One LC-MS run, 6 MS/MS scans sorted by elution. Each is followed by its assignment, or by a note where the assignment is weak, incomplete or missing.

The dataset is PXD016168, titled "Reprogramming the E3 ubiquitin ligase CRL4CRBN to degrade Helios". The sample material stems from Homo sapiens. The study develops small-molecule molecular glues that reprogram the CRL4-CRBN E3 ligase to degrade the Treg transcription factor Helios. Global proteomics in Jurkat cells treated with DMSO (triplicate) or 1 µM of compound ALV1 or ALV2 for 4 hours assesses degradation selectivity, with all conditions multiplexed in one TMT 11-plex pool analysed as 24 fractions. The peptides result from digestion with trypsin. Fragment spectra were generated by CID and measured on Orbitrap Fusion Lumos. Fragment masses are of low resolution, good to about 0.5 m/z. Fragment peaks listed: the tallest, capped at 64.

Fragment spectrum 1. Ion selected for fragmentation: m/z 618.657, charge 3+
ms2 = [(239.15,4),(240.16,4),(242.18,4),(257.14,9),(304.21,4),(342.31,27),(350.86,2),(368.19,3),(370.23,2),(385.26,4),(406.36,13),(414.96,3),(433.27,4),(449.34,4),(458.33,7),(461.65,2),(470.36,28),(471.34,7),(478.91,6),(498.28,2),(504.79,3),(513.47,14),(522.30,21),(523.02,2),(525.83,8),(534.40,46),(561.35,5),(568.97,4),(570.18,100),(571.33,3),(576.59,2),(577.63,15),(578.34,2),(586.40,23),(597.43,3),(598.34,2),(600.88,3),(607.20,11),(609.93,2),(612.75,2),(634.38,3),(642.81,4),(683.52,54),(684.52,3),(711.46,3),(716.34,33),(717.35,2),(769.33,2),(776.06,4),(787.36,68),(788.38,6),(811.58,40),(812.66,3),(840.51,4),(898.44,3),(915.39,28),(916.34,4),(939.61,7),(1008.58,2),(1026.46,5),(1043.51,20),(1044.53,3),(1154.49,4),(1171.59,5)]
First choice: [TMT6plex]-IQVLQQQADD[Dehydrated]AEER, probability 50% / [TMT6plex]-IQVLQQQAD[Dehydrated]DAEER, probability 30%
Annotation (first sequence):
m/z 304.21: y_2
m/z 342.31: b_4++
m/z 406.36: b_5++
m/z 433.27: y_3
m/z 458.33: y_8++
m/z 470.36: b_6++
m/z 513.47: y_9-H2O++
m/z 522.30: y_9++
m/z 534.40: b_7++
m/z 570.18: b_8++
m/z 577.63: y_10-H2O++ or y_10-NH3++
m/z 586.40: y_10++
m/z 642.81: y_11++
m/z 683.52: b_4
m/z 684.52: b_4 isotope
m/z 711.46: b_11++
m/z 716.34: y_6
m/z 717.35: y_6 isotope
m/z 769.33: y_7-H2O
m/z 776.06: b_12++
m/z 787.36: y_7
m/z 788.38: y_7 isotope
m/z 811.58: b_5
m/z 812.66: b_5 isotope
m/z 840.51: b_13++
m/z 898.44: y_8-NH3
m/z 915.39: y_8
m/z 916.34: y_8 isotope
m/z 939.61: b_6
m/z 1026.46: y_9-NH3
m/z 1043.51: y_9
m/z 1044.53: y_9 isotope
m/z 1154.49: y_10-NH3
m/z 1171.59: y_10

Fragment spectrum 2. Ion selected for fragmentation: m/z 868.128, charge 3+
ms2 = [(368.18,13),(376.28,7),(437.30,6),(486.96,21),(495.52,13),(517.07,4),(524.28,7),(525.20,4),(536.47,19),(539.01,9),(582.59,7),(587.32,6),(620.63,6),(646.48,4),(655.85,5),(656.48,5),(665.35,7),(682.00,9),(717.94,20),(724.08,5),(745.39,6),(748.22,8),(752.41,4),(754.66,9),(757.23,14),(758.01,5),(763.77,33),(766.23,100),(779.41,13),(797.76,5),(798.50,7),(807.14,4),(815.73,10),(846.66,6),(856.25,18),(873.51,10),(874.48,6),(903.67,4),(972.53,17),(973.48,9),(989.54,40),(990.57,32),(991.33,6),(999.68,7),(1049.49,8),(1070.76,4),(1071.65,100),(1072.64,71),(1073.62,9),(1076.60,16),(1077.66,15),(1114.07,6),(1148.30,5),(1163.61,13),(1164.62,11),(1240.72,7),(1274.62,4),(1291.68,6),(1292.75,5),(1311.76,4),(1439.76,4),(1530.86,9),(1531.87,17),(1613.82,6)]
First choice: [TMT6plex]-ASEIDQVVPAAQSSPINC[Carbamidomethyl]EK[TMT6plex] via the M+1 peak, probability 75% / [TMT6plex]-ASEIDQ[Deamidated]VVPAAQSSPINC[Carbamidomethyl]EK[TMT6plex], probability 10% / [TMT6plex]-ASEIDQVVPAAQ[Deamidated]SSPINC[Carbamidomethyl]EK[TMT6plex], probability 10%
From protein: Ubiquitin carboxyl-terminal hydrolase 1 (USP1, O94782)
Residues: 54-73
Species: Homo sapiens
Annotation (first sequence):
m/z 376.28: y_1
m/z 486.96: b_7++
m/z 495.52: y_6++
m/z 536.47: b_8++
m/z 539.01: y_7++
m/z 646.48: y_9++
m/z 655.85: b_11++
m/z 665.35: y_3
m/z 682.00: y_10++
m/z 745.39: b_5
m/z 754.66: b_13-H2O++
m/z 763.77: b_13++
m/z 766.23: y_12++
m/z 779.41: y_4
m/z 815.73: y_13++
m/z 846.66: b_15-H2O++
m/z 873.51: b_6
m/z 972.53: b_7
m/z 973.48: b_7 isotope
m/z 989.54: y_6
m/z 1049.49: b_18++
m/z 1071.65: b_8
m/z 1072.64: b_8 isotope
m/z 1076.60: y_7
m/z 1163.61: y_8
m/z 1164.62: y_8 isotope
m/z 1274.62: y_9-NH3
m/z 1291.68: y_9
m/z 1530.86: y_12

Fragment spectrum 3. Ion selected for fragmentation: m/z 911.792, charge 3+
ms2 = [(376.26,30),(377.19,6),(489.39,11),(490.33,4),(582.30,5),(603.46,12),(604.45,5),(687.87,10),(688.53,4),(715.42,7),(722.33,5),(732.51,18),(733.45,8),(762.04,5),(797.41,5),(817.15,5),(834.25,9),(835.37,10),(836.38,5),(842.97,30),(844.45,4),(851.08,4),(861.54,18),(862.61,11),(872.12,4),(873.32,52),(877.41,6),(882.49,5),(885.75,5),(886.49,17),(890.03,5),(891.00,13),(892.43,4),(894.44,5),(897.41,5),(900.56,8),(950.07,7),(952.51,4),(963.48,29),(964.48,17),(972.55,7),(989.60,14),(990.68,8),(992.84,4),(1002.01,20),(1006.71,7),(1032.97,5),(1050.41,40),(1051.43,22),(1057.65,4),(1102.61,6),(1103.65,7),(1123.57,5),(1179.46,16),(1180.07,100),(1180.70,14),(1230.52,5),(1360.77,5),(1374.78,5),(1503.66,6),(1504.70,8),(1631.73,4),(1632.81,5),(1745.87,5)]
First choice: [TMT6plex]-N[Deamidated]C[Carbamidomethyl]GC[Carbamidomethyl]LGASPNLEQLQEENLK[TMT6plex], probability 95%
Calculated monoisotopic mass: 2732.3515 Da
From protein: Arginine--tRNA ligase, cytoplasmic (RARS1, P54136)
Residues: 31-50
Species: Homo sapiens
Stretches of unproven order: N1-C4, P9-L11
Annotation:
m/z 376.26: y_1
m/z 377.19: y_1 isotope
m/z 489.39: y_2
m/z 490.33: y_2 isotope
m/z 603.46: y_3
m/z 604.45: y_3 isotope
m/z 687.87: b_11++
m/z 715.42: y_4-NH3
m/z 722.33: b_4
m/z 732.51: y_4
m/z 733.45: y_4 isotope
m/z 835.37: b_5
m/z 836.38: b_5 isotope
m/z 844.45: y_5-NH3
m/z 861.54: y_5
m/z 862.61: y_5 isotope
m/z 873.32: b_14++
m/z 892.43: b_6
m/z 950.07: y_15++
m/z 963.48: b_7
m/z 964.48: b_7 isotope
m/z 972.55: y_6-NH3
m/z 989.60: y_6
m/z 990.68: y_6 isotope
m/z 1006.71: y_16++
m/z 1050.41: b_8
m/z 1051.43: b_8 isotope
m/z 1102.61: y_7
m/z 1179.46: b_19++
m/z 1374.78: b_11
m/z 1503.66: b_12
m/z 1631.73: b_13
m/z 1632.81: b_13 isotope

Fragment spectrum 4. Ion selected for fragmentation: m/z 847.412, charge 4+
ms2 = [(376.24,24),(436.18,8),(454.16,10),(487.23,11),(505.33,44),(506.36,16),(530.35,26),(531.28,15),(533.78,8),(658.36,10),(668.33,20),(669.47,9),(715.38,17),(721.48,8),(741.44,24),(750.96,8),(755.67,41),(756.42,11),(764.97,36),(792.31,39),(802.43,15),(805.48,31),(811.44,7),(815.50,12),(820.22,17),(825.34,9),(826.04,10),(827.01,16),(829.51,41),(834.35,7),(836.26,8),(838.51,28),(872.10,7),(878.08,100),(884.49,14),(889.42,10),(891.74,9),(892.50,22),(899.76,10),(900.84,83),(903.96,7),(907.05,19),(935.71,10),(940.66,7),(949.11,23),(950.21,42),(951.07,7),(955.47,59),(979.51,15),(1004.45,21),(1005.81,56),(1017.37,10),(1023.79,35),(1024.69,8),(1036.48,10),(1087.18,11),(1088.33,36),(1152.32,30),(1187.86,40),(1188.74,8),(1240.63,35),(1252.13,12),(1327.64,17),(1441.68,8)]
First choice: [TMT6plex]-YSETATAIAYEQHGFFEQAQESYEK[TMT6plex] via the M+1 peak, probability 50% / [TMT6plex]-YSETATAIAYEQ[Deamidated]HGFFEQAQESYEK[TMT6plex], probability 30% / [TMT6plex]-YSETATAIAYEQHGFFEQ[Deamidated]AQESYEK[TMT6plex], probability 15% / [TMT6plex]-YSETATAIAYEQHGFFEQAQ[Deamidated]ESYEK[TMT6plex], probability 5%
From protein: Transformation/transcription domain-associated protein (TRRAP, Q9Y4A5)
Residues: 2771-2795
Species: Homo sapiens
Annotation (first sequence):
m/z 376.24: y_1
m/z 487.23: y_2-H2O
m/z 505.33: y_2
m/z 506.36: y_2 isotope
m/z 668.33: y_3
m/z 669.47: y_3 isotope
m/z 755.67: y_4
m/z 884.49: y_5
m/z 950.21: b_15++
m/z 1023.79: b_16++
m/z 1088.33: b_17++
m/z 1152.32: b_18++
m/z 1187.86: b_19++

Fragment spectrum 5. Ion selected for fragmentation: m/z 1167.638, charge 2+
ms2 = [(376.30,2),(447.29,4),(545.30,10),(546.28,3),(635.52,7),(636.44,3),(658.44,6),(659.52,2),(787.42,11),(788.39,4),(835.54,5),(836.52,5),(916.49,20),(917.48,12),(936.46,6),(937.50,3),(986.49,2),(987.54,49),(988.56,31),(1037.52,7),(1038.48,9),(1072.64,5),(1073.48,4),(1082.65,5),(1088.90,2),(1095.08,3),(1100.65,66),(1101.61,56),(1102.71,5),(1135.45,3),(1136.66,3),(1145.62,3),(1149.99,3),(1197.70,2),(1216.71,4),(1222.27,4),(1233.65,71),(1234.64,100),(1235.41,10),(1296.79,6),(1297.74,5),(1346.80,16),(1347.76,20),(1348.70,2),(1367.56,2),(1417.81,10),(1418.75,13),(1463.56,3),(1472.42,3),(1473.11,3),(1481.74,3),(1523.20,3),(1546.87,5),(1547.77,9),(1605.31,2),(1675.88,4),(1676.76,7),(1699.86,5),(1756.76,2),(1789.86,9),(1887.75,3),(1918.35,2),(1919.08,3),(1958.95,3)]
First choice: [TMT6plex]-SVELEEALPVTTAEGMAK[TMT6plex] via the M+1 peak, probability 99%
Calculated monoisotopic mass: 2332.2602 Da
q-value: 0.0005
From protein: Histone H1.10 (H1-10, Q92522)
Residues: 2-19
Species: Homo sapiens
Stretches of unproven order: S1-E3, A13-E14, G15-M16
Annotation:
m/z 376.30: y_1
m/z 447.29: y_2
m/z 545.30: b_3
m/z 546.28: b_3 isotope
m/z 635.52: y_4
m/z 636.44: y_4 isotope
m/z 658.44: b_4
m/z 659.52: b_4 isotope
m/z 787.42: b_5
m/z 788.39: b_5 isotope
m/z 835.54: y_6
m/z 916.49: b_6
m/z 917.48: b_6 isotope
m/z 936.46: y_7
m/z 937.50: y_7 isotope
m/z 987.54: b_7
m/z 988.56: b_7 isotope
m/z 1037.52: y_8
m/z 1072.64: a_8
m/z 1082.65: b_8-H2O
m/z 1100.65: b_8
m/z 1101.61: b_8 isotope
m/z 1197.70: b_9
m/z 1216.71: y_10-NH3
m/z 1233.65: y_10
m/z 1296.79: b_10
m/z 1297.74: b_10 isotope
m/z 1346.80: y_11
m/z 1417.81: y_12
m/z 1546.87: y_13
m/z 1675.88: y_14

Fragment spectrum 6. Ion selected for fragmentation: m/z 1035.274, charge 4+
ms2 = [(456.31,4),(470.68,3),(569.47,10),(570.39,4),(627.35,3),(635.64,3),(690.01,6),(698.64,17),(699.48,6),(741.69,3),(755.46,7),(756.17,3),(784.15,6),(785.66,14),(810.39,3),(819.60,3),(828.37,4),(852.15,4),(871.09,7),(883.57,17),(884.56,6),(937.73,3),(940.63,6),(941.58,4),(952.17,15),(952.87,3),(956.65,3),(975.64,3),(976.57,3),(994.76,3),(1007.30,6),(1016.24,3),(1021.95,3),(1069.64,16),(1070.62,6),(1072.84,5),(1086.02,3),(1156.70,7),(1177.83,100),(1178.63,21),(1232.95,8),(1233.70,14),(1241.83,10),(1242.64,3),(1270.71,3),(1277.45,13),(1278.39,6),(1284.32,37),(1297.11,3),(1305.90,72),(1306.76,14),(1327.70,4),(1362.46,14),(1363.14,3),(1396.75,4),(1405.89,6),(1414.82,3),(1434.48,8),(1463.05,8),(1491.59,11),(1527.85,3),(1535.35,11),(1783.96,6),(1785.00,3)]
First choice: [TMT6plex]-LLLEGQGESGGGSLGAQPLLQPSHYGQSGISMSHMDLR via the M+1 peak, probability 85%
Calculated monoisotopic mass: 4136.0622 Da
From protein: Signal transducer and activator of transcription 6 (STAT6, P42226)
Residues: 805-842
Species: Homo sapiens
Stretches of unproven order: L1-L2, P18-Q21, P22-Q27, S28-I30, S31-D36, L37-R38
Annotation:
m/z 456.31: b_2
m/z 569.47: b_3
m/z 570.39: b_3 isotope
m/z 698.64: b_4
m/z 699.48: b_4 isotope
m/z 755.46: b_5
m/z 785.66: y_21+++
m/z 883.57: b_6
m/z 884.56: b_6 isotope
m/z 940.63: b_7
m/z 941.58: b_7 isotope
m/z 952.17: y_17++
m/z 976.57: y_8
m/z 1069.64: b_8
m/z 1070.62: b_8 isotope
m/z 1156.70: b_9
m/z 1177.83: y_21++
m/z 1233.70: y_11
m/z 1241.83: y_22++
m/z 1270.71: b_11
m/z 1277.45: y_23++
m/z 1284.32: b_36+++
m/z 1305.90: y_24++
m/z 1327.70: b_12
m/z 1362.46: y_25++
m/z 1405.89: y_26++
m/z 1414.82: b_13
m/z 1434.48: y_27++
m/z 1463.05: y_28++
m/z 1491.59: y_29++
m/z 1527.85: b_14
m/z 1783.96: b_17